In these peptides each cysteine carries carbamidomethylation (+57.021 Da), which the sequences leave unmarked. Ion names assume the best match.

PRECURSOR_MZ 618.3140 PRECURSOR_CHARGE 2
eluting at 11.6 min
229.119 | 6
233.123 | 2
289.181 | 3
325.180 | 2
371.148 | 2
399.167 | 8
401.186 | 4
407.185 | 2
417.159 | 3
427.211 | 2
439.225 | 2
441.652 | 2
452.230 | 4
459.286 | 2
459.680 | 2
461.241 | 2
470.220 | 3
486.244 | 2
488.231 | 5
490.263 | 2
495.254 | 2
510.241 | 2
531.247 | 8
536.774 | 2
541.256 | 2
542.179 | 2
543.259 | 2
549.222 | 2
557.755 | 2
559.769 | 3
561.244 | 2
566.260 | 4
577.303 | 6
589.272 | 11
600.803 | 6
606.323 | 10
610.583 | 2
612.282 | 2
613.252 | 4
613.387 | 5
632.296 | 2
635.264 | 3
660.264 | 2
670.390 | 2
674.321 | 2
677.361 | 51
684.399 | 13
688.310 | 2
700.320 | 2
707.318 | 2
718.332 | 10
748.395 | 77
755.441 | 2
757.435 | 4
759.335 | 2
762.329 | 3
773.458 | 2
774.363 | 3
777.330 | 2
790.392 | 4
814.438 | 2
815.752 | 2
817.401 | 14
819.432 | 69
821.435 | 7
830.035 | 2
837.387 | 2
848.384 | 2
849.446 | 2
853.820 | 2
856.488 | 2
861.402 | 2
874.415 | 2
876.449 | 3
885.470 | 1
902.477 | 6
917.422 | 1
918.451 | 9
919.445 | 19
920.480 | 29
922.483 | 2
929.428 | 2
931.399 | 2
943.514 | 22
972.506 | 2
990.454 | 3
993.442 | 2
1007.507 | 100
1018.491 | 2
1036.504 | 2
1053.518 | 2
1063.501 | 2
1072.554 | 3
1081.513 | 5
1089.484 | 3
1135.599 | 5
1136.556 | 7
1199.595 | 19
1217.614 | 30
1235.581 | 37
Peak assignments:
| m/z | ion |
|---|---|
| 289.181 | y3 |
| 459.286 | y5 |
| 606.323 | y6 |
| 677.361 | y7 |
| 748.395 | y8 |
| 819.432 | y9 |
| 920.480 | y10 |
| 1007.507 | y11 |
| 1136.556 | y12 |
| 229.119 | b2 |
| 488.231 | b5 |
| 777.330 | b8 |
| 1018.491 | b11 |
| 684.399 | y8-CH4SO |
| 902.477 | y10-H2O |
| 452.230 | y10-NH3 2+ |
| 943.514 | y11-CH4SO |
| 495.254 | y11-H2O 2+ |
| 1072.554 | y12-CH4SO |
| 559.769 | y12-H2O 2+ |
| 470.220 | b5-H2O |
| 541.256 | b6-H2O |
| 612.282 | b7-H2O |
| 759.335 | b8-H2O |
| 929.428 | b10-H2O |
Candidate: VESTAAAM[Oxidation]VAAAK (confidence 99%)
Mods: oxidation on M8; Chemical formula: C51H90N14O19S; Calculated monoisotopic mass: 1234.6227 Da; Precursor error: -7.5 ppm; Matched intensity: 57%; Backbone bonds with an ion: 10 of 12; Taxon: Periconia digitata; Precursor neutral mass: 1234.613 Da; Order taken from the database: V9-A10, A12-K13

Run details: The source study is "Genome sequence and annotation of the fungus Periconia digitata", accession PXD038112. Organism(s): Periconia digitata. Sample details: strain: Y3 (CNCM I-4278); material: mycelium. Proteolytic enzyme: trypsin. Mass spectrometer: timsTOF Pro.